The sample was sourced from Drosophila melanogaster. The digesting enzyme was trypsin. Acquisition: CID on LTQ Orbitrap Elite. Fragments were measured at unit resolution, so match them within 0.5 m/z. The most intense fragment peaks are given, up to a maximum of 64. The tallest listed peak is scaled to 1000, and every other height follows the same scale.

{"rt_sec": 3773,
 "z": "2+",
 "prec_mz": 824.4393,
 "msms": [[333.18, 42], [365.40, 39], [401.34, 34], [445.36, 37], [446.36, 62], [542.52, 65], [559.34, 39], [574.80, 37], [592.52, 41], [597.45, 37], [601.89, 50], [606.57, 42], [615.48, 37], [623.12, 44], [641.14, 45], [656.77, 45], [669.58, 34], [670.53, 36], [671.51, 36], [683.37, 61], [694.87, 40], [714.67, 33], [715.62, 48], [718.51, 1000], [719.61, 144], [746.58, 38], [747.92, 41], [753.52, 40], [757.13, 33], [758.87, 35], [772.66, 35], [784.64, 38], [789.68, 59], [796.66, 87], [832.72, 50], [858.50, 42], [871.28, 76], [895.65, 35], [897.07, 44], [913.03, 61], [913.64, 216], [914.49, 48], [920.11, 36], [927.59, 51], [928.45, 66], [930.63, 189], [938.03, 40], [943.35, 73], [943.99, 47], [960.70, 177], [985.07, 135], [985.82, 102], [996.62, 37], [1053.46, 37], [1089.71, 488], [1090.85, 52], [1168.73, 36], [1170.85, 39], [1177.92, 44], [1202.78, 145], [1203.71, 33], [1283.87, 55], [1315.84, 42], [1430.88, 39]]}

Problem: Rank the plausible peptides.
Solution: ANFLIEELPQGAFAK (prob. 99%)

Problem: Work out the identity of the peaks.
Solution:
365.40 y3
718.51 y7
960.70 y9
1089.71 y10
1202.78 y11
1315.84 y12
446.36 b4
930.63 b8
1283.87 b12
1430.88 b13
542.52 b5-NH3
670.53 b6-H2O
671.51 b6-NH3
913.64 b8-NH3
719.61 y7 iso1
914.49 b8-NH3 iso1
1090.85 y10 iso1
1203.71 y11 iso1